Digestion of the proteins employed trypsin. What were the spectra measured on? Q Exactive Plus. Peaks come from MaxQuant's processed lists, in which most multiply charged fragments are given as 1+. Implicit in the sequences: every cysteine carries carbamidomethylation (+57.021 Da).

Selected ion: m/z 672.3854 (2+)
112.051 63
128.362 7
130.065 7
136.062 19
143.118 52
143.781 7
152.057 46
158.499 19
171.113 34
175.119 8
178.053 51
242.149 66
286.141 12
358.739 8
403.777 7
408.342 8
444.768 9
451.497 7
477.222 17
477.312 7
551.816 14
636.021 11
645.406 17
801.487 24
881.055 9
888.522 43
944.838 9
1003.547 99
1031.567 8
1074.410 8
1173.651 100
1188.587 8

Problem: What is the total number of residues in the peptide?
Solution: Residues: 14.

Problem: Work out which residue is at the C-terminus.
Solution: Arginine [R].

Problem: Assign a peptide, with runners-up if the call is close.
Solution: AVAVDSGVTAVAKR (confidence 0.99)

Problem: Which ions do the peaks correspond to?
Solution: y1+ +R (175.119), y6+ (645.406), y8+ +GV (801.487), y9+ +S (888.522), y9++ (444.768), y10+ +D (1003.547), y11++ +V (551.816), y12+ +A (1173.651), b2+ +AV (171.113), b3+ +A (242.149), a2+ (143.118), internal-AVD (286.141)

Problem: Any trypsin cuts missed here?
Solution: Yes, 1: after K13.

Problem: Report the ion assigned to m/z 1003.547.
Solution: m/z 1003.547, ion y10+, the last 10 residues (DSGVTAVAKR), charge 1+.

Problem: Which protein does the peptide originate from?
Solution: DNA-directed RNA polymerase subunit beta (rpoB, P0A8V4), residues 707 to 720.

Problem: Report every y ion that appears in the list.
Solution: y1, y6, y8, y9, y10, y11 and y12.